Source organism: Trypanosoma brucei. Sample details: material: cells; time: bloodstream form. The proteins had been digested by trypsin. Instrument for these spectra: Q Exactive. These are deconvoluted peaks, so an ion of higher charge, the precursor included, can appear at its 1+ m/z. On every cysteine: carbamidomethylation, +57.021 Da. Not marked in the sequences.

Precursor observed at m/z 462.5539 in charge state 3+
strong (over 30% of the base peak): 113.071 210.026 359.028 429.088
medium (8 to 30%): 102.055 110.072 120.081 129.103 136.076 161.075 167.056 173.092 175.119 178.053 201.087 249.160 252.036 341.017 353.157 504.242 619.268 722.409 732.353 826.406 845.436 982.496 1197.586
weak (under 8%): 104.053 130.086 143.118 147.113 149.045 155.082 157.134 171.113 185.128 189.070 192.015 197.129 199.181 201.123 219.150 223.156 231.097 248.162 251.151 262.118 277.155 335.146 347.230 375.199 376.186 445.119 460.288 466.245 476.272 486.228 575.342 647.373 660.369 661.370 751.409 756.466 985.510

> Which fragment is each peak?
175.119 is y1 +R, 375.199 is y3 +AE, 504.242 is y4 +E, 619.268 is y5 +D, 732.353 is y6 +L, 845.436 is y7 +I, 982.496 is y8 +H, 1197.586 is y10 +SQ, 189.070 is b2 +GM, 486.228 is y4-H2O, 161.075 is a2, 335.146 is SQH-H2O internal, 353.157 is SQH internal, 102.055 is imm(E), 104.053 is imm(M), 110.072 is imm(H)

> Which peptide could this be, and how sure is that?
GMSQHILDEAER (prob. 99%)

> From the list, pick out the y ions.
y1, y3, y4, y5, y6, y7, y8 and y10.

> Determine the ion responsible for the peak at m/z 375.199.
Ion: y3. m/z: 375.199. Corresponds to the last 3 residues (AER), charge 1+.

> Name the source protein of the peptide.
CCT-beta (Tb11.42.0003, Q386W9), residues 376 to 387.

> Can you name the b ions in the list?
b2.